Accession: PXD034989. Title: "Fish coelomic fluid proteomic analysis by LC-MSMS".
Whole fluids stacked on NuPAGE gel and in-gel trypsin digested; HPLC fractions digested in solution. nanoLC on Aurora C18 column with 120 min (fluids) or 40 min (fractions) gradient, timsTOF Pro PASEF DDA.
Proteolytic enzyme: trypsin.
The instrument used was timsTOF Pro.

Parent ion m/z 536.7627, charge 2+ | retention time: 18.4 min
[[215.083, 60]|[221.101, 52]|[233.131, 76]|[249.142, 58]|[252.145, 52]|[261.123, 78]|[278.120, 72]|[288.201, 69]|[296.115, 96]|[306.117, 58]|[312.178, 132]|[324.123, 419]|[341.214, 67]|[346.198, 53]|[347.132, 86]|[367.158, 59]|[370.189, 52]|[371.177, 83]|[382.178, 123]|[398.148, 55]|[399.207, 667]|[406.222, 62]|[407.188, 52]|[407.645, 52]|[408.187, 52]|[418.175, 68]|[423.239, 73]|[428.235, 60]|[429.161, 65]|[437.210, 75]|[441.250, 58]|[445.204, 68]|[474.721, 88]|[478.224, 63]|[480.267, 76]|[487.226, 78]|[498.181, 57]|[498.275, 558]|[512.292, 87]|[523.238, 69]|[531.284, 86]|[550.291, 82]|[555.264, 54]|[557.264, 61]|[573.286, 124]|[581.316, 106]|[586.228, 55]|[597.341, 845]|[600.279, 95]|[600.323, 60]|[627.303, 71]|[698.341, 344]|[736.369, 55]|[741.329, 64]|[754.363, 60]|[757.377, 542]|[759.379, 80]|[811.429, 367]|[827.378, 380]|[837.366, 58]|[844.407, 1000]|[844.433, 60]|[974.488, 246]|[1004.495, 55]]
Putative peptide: DISC(cam)VVSHR, probability 99%
PTMs: carbamidomethylation on C4 | Bond coverage: 6 of 8 | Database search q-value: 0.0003
Fragment annotation: y(2) 312.178, y(6)-18(2+) 370.189, y(3)-17 382.178, y(3) 399.207, y(4)-18 480.267, y(4) 498.275, y(5) 597.341, y(6) 757.377, y(7)-17 827.378, y(7) 844.407